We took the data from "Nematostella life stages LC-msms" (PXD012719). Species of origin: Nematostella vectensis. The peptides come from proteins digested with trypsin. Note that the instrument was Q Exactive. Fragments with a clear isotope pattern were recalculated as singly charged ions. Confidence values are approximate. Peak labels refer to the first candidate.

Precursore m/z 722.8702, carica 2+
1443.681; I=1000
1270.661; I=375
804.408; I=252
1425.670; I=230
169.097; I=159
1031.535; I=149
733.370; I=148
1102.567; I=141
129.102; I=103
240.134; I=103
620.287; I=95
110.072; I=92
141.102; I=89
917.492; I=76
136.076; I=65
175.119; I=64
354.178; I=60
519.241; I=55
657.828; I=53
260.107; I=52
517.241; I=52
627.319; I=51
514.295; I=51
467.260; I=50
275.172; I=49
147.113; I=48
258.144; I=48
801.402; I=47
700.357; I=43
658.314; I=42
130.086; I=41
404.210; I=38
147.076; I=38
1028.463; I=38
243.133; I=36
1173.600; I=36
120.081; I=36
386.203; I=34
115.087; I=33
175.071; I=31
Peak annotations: y1 +K = 147.113, y2 +Q = 275.172, y3 +E = 404.210, y4 +D = 519.241, y5 +T = 620.287, y6 +L = 733.370, y7 +A = 804.408, y8 +L = 917.492, y9 +N = 1031.535, y10 +A = 1102.567, y11 +A = 1173.600, y12 +P = 1270.661, b2 +SS = 175.071, y1-H2O = 129.102, y1-NH3 = 130.086, y2-NH3 = 258.144, y3-H2O = 386.203, y12-NH3(2+) = 627.319, a2 = 147.076, internal PA-CO = 141.102, internal PA = 169.097, internal PAA = 240.134, internal PAAN = 354.178, internal PAANL = 467.260
Candidate: SSPAANLALTDEQK, 0.99
Formula: C60H101N17O24
Matched intensity: 54%
Bonds covered: 12 of 13
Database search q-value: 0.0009
Protein match: Phytanoyl-CoA dioxygenase (NEMVEDRAFT_v1g238707, A7RJA0)
Location: 46-59
Termini: one end was not made by the enzyme
Residues whose order the peaks leave open: none